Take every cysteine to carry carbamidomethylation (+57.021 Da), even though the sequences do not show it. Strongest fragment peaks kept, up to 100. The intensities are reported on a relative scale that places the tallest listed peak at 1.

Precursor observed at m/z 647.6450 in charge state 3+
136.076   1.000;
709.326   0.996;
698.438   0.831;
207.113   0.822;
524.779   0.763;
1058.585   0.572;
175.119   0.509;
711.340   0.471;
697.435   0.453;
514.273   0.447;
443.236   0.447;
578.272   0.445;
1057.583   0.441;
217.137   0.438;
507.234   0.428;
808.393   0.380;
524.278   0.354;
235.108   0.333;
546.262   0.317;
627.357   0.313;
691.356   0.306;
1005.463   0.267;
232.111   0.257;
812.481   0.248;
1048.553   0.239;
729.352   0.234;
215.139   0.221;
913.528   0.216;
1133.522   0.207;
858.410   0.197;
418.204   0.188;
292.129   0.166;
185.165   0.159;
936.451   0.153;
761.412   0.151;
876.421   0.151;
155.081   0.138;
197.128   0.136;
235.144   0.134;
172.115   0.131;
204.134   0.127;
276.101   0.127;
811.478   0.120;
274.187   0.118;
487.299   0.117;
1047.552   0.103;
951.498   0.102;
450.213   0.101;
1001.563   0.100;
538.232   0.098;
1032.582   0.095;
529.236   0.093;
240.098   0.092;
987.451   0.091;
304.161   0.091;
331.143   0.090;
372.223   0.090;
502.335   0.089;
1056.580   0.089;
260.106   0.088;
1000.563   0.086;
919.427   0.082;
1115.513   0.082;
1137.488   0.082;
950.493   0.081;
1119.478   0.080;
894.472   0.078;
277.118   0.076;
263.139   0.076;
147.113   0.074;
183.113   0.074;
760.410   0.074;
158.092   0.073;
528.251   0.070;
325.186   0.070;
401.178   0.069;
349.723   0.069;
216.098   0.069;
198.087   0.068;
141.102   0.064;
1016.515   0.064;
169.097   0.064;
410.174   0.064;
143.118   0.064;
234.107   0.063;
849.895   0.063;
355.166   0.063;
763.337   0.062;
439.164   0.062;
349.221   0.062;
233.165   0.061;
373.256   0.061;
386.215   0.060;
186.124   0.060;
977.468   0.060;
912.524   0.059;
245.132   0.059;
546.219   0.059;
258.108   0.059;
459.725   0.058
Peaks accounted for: [(175.119, "y1 +R"), (304.161, "y2 +E"), (418.204, "y3 +N"), (546.262, "y4 +Q"), (709.326, "y5 +Y"), (355.166, "y5^2"), (808.393, "y6 +V"), (936.451, "y7 +Q"), (849.895, "y13^2"), (729.352, "b6"), (876.421, "b7 +F"), (1005.463, "b8 +E"), (1133.522, "b9 +Q"), (158.092, "y1-NH3"), (401.178, "y3-NH3"), (528.251, "y4-H2O"), (529.236, "y4-NH3"), (919.427, "y7-NH3"), (459.725, "y7-H2O^2"), (711.340, "b6-H2O"), (858.410, "b7-H2O"), (987.451, "b8-H2O"), (1115.513, "b9-H2O"), (215.139, "a2"), (977.468, "a8"), (136.076, "Imm-Y")]
Plausible peptides:
1. EITRNDFEQVYQNER [99%]
Modified residues: none | Calculated mass: 1939.9024 Da | Precursor mass error: +5.5 ppm | Explained intensity: 32% | Taxon: Aliivibrio salmonicida | Measured neutral mass: 1939.913 Da | Residues the ladder does not order: E1-I2, T3-D6

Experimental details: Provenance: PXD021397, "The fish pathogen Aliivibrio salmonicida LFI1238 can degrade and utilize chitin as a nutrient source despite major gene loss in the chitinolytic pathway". The sample was taken from Aliivibrio salmonicida LFI1238. Experimental condition: strain: LFI1238; medium: minimal medium with 1% beta-chitin as sole carbon source; time: mid-exponential phase. The peptides come from proteins digested with trypsin. Fragmentation was carried out by HCD, with Q Exactive as the instrument.